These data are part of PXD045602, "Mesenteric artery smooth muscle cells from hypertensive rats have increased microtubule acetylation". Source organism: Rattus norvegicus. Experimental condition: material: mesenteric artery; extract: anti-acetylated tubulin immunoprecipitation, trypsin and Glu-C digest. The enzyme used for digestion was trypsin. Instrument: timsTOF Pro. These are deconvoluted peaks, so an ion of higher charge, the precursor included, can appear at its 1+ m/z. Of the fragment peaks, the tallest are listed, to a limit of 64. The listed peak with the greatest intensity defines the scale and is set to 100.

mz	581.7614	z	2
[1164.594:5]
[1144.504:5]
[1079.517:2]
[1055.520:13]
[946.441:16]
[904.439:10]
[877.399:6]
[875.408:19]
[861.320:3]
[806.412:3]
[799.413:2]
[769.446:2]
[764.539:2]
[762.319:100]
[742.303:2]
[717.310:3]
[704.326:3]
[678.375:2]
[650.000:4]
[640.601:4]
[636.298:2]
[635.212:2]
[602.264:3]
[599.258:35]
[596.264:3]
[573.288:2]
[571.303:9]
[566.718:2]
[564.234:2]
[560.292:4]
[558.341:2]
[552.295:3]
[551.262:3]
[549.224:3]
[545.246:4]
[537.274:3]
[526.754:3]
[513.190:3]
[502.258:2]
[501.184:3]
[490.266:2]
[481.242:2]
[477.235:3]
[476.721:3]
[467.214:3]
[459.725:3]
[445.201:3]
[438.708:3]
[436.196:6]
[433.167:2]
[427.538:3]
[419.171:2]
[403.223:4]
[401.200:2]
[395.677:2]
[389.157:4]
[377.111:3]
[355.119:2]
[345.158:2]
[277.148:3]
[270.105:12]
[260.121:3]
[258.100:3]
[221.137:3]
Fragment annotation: a3 = 260.12, b3-H2O = 270.11, b4 = 401.20, y3-NH3 = 419.17, y3 = 436.20, y4 = 599.26, y5 = 762.32, y6 = 875.41, y7 = 946.44
Assignment: DTAIYYC[Carbamidomethyl]TR, probability 0.99
Modified residues: carbamidomethylation on C7 | Elemental formula: C50H75N13O17S | Theoretical neutral mass: 1161.5125 Da | Precursor mass error: -3.6 ppm | Explained intensity: 52% | Backbone bonds with an ion: 5 of 8 | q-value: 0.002 | Observed mass: 1161.508 Da | Order taken from the database: D1-T2, C7-R9